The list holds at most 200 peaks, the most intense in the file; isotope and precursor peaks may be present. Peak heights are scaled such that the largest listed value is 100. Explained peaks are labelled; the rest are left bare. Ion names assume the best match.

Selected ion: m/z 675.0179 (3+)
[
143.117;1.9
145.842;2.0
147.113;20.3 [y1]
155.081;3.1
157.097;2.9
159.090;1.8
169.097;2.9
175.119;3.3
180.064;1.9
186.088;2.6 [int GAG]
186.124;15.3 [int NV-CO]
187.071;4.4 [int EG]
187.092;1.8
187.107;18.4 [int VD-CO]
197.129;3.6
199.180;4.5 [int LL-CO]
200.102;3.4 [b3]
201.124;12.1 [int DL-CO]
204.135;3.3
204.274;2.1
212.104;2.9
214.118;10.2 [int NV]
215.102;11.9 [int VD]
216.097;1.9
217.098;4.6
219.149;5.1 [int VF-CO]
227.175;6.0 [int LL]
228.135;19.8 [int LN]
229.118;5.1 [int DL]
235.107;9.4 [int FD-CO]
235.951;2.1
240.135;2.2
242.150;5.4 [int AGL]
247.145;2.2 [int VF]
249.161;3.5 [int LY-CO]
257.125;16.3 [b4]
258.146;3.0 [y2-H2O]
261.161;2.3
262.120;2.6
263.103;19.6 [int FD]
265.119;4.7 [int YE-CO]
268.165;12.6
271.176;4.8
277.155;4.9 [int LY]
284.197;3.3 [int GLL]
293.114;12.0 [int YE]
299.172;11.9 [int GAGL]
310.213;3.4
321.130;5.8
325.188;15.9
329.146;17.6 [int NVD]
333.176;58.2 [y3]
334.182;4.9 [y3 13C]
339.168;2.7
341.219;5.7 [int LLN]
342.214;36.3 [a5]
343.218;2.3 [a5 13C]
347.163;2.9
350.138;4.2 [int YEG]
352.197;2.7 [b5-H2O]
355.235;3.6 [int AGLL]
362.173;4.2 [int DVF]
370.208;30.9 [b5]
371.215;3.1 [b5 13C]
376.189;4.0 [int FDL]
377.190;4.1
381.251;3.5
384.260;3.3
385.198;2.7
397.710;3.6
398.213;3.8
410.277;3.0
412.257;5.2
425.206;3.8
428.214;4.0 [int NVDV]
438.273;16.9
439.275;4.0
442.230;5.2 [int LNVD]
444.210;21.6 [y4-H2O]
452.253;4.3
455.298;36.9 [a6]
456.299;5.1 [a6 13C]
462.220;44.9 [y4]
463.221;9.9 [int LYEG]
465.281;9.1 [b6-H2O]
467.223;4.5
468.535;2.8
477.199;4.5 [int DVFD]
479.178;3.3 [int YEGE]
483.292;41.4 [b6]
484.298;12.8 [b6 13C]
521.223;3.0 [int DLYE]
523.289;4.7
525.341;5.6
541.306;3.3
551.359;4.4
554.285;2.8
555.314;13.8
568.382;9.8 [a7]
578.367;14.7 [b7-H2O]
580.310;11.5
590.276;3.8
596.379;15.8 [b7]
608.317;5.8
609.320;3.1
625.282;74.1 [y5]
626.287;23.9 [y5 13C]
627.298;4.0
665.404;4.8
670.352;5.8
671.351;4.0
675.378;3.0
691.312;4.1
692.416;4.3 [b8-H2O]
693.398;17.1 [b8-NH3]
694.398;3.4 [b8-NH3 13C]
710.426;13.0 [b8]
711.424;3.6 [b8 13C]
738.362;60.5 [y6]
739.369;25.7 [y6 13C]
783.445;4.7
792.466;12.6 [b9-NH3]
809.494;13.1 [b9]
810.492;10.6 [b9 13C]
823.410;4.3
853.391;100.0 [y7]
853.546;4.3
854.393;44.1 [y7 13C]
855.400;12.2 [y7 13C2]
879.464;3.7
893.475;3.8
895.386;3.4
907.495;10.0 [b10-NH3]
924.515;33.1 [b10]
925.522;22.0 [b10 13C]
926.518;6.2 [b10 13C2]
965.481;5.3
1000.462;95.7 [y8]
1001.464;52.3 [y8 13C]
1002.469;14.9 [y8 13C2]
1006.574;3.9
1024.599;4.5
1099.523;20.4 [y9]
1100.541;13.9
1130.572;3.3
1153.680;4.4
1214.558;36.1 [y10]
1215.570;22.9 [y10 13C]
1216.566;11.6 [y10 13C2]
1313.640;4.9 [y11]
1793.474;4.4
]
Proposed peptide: AGAGLLLNVDVFDLYEGEK - 99%
Modified residues: none | Elemental formula: C92H143N21O30 | Error: +0.4 ppm | Intensity explained: 82% | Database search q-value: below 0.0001 | Species: Bdellovibrio bacteriovorus | Residues whose order the peaks leave open: A1-A3, G17-E18

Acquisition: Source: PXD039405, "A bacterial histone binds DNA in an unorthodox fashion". Recorded for this sample: organism: Bdellovibrio bacteriovorus; material: cells; extract: whole cell extract; method: Q Exactive, HCD, 120 min gradient. Cleaved with trypsin. Spectra were acquired by HCD fragmentation.